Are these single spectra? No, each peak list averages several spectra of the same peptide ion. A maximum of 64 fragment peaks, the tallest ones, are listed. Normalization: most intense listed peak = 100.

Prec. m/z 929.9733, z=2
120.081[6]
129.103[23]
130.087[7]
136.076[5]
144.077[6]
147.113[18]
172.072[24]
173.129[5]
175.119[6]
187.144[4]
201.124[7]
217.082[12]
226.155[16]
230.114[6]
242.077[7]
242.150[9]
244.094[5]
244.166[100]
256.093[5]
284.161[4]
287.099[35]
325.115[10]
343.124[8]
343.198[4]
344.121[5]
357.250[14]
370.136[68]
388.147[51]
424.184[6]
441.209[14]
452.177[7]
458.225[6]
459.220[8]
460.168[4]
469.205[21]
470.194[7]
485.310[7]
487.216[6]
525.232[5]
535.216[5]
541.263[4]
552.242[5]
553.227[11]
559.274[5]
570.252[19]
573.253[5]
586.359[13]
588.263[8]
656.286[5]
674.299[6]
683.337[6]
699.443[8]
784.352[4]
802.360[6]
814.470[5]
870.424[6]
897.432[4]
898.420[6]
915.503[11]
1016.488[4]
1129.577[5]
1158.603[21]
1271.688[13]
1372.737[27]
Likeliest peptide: [+57.0215]-GGDTVTLNETDLTQIPK, 98%
PTMs: carbamidomethylation on the N-terminus
Chemical formula: C78H131N21O31
Monoisotopic mass: 1857.9320 Da
Bond coverage: 13 of 16
Protein: Acid stress chaperone HdeB (hdeB, P0AET2)
Protein positions: 66-82
Taxon: Escherichia coli
Order not fixed by the main ion series: G1-G2, N8-T10
Peaks accounted for: y2 244.166; b4-H2O 370.136; b4 388.147; b3 287.099; y12 1372.737; b2 172.072; y1-H2O 129.103; y10 1158.603; b5-H2O 469.205; b6-H2O 570.252; y1 147.113; y2-H2O 226.155; y3 357.250; y5 586.359; y11 1271.688; internal DT 217.082; internal QI 242.150; b6 588.263; a5 459.220; y6 699.443; internal TV 201.124; y4 485.310; y1-NH3 130.087; b5 487.216; a2 144.077; internal TQ 230.114; b7-H2O 683.337; internal TLNE 458.225; y7 814.470; internal TV-CO 173.129; internal NE 244.094; internal LTQ 343.198; internal NETD 460.168

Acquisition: Biological source: Escherichia coli. MS/MS fragmentation: HCD.